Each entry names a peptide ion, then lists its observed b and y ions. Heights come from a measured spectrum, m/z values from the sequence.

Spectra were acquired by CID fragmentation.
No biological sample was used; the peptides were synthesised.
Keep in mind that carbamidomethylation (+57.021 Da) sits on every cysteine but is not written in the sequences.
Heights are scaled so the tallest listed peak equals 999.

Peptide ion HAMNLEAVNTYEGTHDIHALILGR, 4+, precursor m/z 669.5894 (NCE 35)
209.103  40 (b2) | 232.140  20 (y2)
284.139  30 (b5 2+) | 298.196  10 (y8 3+)
321.719  40 (y6 2+) | 340.144  50 (b3)
345.224  60 (y3) | 348.660  90 (b6 2+)
382.224  30 (y10 3+) | 384.179  120 (b7 2+)
390.248  140 (y7 2+) | 433.713  80 (b8 2+)
434.914  40 (y12 3+) | 446.790  559 (y8 2+)
454.187  90 (b4) | 458.309  120 (y4)
477.928  20 (y13 3+) | 490.735  20 (b9 2+)
504.303  50 (y9 2+) | 532.283  380 (y14 3+)
541.258  330 (b10 2+) | 556.919  20 (b15 3+)
565.965  120 (y15 3+) | 567.271  200 (b5)
571.393  200 (y5) | 572.833  130 (y10 2+)
595.262  40 (b16 3+) | 603.980  320 (y16 3+)
622.790  40 (b11 2+) | 623.357  70 (y11 2+)
632.956  30 (b17 3+) | 637.002  160 (y17 3+)
642.430  360 (y6) | 651.867  310 (y12 2+)
660.681  340 (y18 3+) | 678.643  130 (b18 3+)
687.311  20 (b12 2+) | 696.313  320 (b6)
702.322  210 (b19 3+) | 703.696  60 (y19 3+)
716.389  480 (y13 2+) | 740.016  150 (b20 3+)
741.390  60 (y20 3+) | 767.350  609 (b7)
777.711  20 (b21 3+) | 779.489  130 (y7)
797.920  829 (y14 2+) | 815.406  20 (b22 3+)
823.085  250 (y22 3+) | 834.875  50 (b15 2+)
846.764  160 (y23 3+) | 848.444  529 (y15 2+)
866.419  340 (b8) | 892.573  719 (y8)
905.466  999 (y16 2+) | 948.931  160 (b17 2+)
955.000  210 (y17 2+) | 980.462  80 (b9)
990.518  180 (y18 2+) | 1007.600  10 (y9)
1017.460  10 (b18 2+) | 1055.040  60 (y19 2+)
1081.510  50 (b10) | 1111.582  40 (y20 2+)
1144.659  20 (y10) | 1168.603  20 (y21 2+)
1244.573  10 (b11)

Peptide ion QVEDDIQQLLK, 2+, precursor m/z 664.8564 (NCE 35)
260.197  182 (y2) | 373.281  182 (y3)
501.340  545 (y4) | 551.293  182 (y9 2+)
629.398  999 (y5) | 742.482  363 (y6)
857.509  363 (y7) | 972.536  454 (y8)
1101.579  636 (y9) | 1182.600  182 (b10)

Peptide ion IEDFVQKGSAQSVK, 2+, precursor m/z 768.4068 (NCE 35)
243.134  40 (b2) | 246.181  20 (y2)
333.213  80 (y3) | 358.161  160 (b3)
461.272  40 (y4) | 466.762  20 (y9 2+)
502.756  10 (b9 2+) | 505.229  90 (b4)
516.296  60 (y10 2+) | 532.309  90 (y5)
589.830  639 (y11 2+) | 602.304  20 (b11 2+)
604.298  130 (b5) | 619.341  150 (y6)
645.820  20 (b12 2+) | 647.344  569 (y12 2+)
676.362  999 (y7) | 695.354  30 (b13 2+)
711.865  240 (y13 2+) | 732.356  140 (b6)
804.457  579 (y8) | 860.451  60 (b7)
917.473  80 (b8) | 932.516  490 (y9)
1004.505  50 (b9) | 1031.584  320 (y10)
1075.542  50 (b10) | 1178.653  50 (y11)
1203.600  60 (b11) | 1290.632  40 (b12)
1293.680  90 (y12) | 1389.701  90 (b13)

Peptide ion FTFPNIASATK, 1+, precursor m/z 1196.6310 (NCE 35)
396.192  100 (b3) | 406.230  110 (y4)
477.267  220 (y5) | 590.351  110 (y6)
607.287  40 (b5) | 704.394  40 (y7)
720.372  90 (b6) | 791.409  80 (b7)
801.446  999 (y8) | 878.441  40 (b8)
948.515  460 (y9) | 949.478  110 (b9)
1049.563  40 (y10) | 1050.526  120 (b10)

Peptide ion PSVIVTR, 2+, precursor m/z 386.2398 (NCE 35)
175.119  80 (y1) | 185.092  360 (b2)
244.663  50 (y4 2+) | 276.167  110 (y2)
284.160  310 (b3) | 294.197  50 (y5 2+)
337.713  20 (y6 2+) | 375.235  529 (y3)
397.245  90 (b4) | 488.319  999 (y4)
496.313  60 (b5) | 587.388  879 (y5)
597.361  20 (b6) | 674.420  549 (y6)

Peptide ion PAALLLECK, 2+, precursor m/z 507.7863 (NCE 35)
147.113  10 (y1) | 169.097  250 (b2)
240.134  450 (b3) | 307.143  350 (y2)
353.218  400 (b4) | 388.223  20 (y6 2+)
423.741  20 (y7 2+) | 436.186  270 (y3)
459.260  60 (y8 2+) | 466.302  470 (b5)
549.270  759 (y4) | 579.386  380 (b6)
662.354  929 (y5) | 708.429  180 (b7)
775.438  440 (y6) | 846.475  999 (y7)
868.460  50 (b8) | 917.512  310 (y8)

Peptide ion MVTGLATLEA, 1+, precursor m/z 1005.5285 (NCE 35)
502.269  37 (b5) | 504.266  25 (y5)
573.307  148 (b6) | 674.354  234 (b7)
775.420  111 (y8) | 787.438  703 (b8)
874.488  37 (y9) | 916.481  999 (b9)

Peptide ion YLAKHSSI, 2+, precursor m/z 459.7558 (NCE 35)
219.134  40 (y2) | 277.155  310 (b2)
306.166  30 (y3) | 321.682  80 (y6 2+)
348.192  40 (b3) | 350.692  20 (b6 2+)
378.224  130 (y7 2+) | 394.208  210 (b7 2+)
443.225  100 (y4) | 476.287  10 (b4)
571.320  100 (y5) | 613.346  20 (b5)
642.357  999 (y6) | 700.378  80 (b6)
755.441  50 (y7) | 787.410  40 (b7)

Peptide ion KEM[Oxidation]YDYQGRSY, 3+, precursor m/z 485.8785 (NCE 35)
182.081  60 (y1) | 241.622  20 (y4 2+)
258.145  20 (b2) | 269.113  150 (y2)
305.651  390 (y5 2+) | 342.139  200 (b5 2+)
387.182  340 (y6 2+) | 405.180  290 (b3)
423.671  629 (b6 2+) | 425.214  60 (y3)
444.696  20 (y7 2+) | 482.236  270 (y4)
516.211  20 (b8 2+) | 526.228  90 (y8 2+)
568.244  130 (b4) | 594.261  190 (b9 2+)
599.745  10 (y9 2+) | 610.294  709 (y5)
637.777  170 (b10 2+) | 664.267  20 (y10 2+)
683.271  999 (b5) | 773.358  50 (y6)
846.334  420 (b6)

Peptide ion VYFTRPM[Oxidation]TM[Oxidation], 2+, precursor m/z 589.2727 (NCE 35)
263.139  350 (b2) | 267.101  40 (y2)
410.207  90 (b3) | 458.207  300 (y7 2+)
506.750  20 (b8 2+) | 511.189  569 (y4)
539.738  150 (y8 2+) | 667.290  759 (y5)
768.338  380 (y6) | 911.444  50 (b7)
915.406  999 (y7) | 1012.492  60 (b8)
1078.470  20 (y8)